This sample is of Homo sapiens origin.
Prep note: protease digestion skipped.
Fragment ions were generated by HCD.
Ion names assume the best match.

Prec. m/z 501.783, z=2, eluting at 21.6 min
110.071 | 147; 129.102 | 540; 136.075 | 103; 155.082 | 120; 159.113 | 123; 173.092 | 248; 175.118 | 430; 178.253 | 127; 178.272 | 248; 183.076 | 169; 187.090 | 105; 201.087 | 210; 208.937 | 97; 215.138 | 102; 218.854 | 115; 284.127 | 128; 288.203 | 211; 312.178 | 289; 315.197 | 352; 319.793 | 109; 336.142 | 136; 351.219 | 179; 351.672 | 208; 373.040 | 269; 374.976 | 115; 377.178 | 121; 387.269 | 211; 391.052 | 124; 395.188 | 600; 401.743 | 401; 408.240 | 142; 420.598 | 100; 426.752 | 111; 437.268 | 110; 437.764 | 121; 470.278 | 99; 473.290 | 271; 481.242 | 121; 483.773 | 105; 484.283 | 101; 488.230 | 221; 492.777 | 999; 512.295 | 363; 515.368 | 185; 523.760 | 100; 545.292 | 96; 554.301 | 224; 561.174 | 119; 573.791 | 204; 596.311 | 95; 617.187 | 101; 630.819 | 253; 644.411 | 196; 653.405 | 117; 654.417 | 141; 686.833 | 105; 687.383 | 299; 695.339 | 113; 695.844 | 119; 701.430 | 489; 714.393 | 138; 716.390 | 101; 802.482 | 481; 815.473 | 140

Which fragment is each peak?
173.092 is a2+; 175.118 is y1+; 183.076 is b2-H2O+; 201.087 is b2+; 284.127 is b3-H2O+; 288.203 is y2+; 351.219 is y6++; 387.269 is y3+; 401.743 is y7++; 437.268 is y8++; 492.777 is precursor-H2O++; 515.368 is y4+; 644.411 is y5+; 701.430 is y6+; 802.482 is y7+

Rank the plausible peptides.
EATGEKVLR
Assignment confidence: firm

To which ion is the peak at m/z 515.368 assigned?
The peak at m/z 515.368 comes from y4+, that is, the last 4 residues (KVLR), charge 1+.

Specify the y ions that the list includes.
y1, y2, y3, y4, y5, y6, y7 and y8.

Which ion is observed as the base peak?
Peak m/z 492.777 -> precursor-H2O++: the whole peptide after loss of water.

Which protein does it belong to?
Protein UXT (UXT, Q9UBK9), residues 11 to 19.